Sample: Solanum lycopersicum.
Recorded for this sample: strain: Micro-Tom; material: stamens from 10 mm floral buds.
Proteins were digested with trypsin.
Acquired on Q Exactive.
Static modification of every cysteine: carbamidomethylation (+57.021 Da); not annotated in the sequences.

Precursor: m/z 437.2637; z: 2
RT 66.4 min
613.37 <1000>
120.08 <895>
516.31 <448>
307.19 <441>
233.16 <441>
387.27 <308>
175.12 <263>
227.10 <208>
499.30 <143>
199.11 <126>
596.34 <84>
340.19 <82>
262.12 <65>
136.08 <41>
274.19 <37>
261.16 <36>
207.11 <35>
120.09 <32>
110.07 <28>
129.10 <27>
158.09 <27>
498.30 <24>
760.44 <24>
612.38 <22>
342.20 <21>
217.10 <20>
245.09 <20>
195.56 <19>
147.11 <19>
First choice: LFPEIVR - 99%
Formula: C42H68N10O10; Cleavages seen: 6 of 6; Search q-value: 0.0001; Protein: W2 domain-containing protein (LOC101260819, A0A3Q7GQR0); Location: 358-364; Taxon: Solanum lycopersicum; Observed mass: 872.513 Da; Order not fixed by the main ion series: none
Peak assignments: 120.08 [imm(F)], 158.09 [y1-NH3], 175.12 [y1], 199.11 [PE-CO internal], 227.10 [PE internal], 233.16 [a2], 261.16 [b2], 274.19 [y2], 307.19 [y5++], 340.19 [PEI internal], 342.20 [EIV internal], 387.27 [y3], 498.30 [y4-H2O], 516.31 [y4], 596.34 [y5-NH3], 613.37 [y5], 760.44 [y6]